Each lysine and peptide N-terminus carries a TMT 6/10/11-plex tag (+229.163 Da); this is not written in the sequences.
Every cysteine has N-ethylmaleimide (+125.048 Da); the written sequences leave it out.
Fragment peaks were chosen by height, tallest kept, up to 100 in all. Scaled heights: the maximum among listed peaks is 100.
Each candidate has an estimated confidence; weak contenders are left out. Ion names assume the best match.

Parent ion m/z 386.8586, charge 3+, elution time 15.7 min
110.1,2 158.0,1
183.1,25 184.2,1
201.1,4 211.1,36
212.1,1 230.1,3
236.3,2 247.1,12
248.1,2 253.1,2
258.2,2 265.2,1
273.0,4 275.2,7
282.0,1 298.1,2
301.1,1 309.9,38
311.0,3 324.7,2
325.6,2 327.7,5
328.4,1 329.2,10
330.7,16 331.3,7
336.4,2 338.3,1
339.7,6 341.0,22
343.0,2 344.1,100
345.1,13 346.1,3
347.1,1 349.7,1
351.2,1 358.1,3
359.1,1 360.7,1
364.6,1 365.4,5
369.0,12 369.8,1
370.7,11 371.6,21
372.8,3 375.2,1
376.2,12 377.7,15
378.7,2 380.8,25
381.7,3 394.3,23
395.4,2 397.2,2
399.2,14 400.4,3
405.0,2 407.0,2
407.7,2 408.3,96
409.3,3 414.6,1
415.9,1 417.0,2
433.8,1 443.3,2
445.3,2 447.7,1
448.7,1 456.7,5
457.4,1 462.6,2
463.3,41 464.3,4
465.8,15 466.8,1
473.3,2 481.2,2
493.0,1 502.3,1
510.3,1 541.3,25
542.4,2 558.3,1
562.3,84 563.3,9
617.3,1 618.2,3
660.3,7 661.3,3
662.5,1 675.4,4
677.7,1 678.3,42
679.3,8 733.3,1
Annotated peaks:
* 247.1 = y1
* 344.1 = y2
* 481.2 = y3
* 618.2 = y4
* 309.9 = y4 2+
* 329.2 = b1
* 541.3 = b3
* 678.3 = b4
* 339.7 = b4 2+
* 456.7 = b6 2+
* 660.3 = b4-H2O
* 330.7 = b4-H2O 2+
* 399.2 = b5-H2O 2+
* 408.3 = b5 2+ or b2-H2O
* 380.8 = parent-H2O 3+
* 110.1 = imm. H
* 542.4 = b3 13C
* 661.3 = b4-H2O 13C
* 679.3 = b4 13C
Candidates, best first: {"VPDHHPC": "very strong, 99%"}
Modified residues: only the fixed ones | Molecular formula: C48[13C]4H76N13[15N]O14S | Calculated monoisotopic mass: 1157.5491 Da | Error: +4.2 ppm | Cleavages seen: 5 of 6 | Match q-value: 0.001 | Observed mass: 1157.554 Da

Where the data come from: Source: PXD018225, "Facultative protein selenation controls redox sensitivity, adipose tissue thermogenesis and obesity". organism=Mus musculus. Proteins were subjected to digestion with trypsin. Measured on LTQ Orbitrap Velos (CID). Fragment m/z values are accurate only to about 0.5.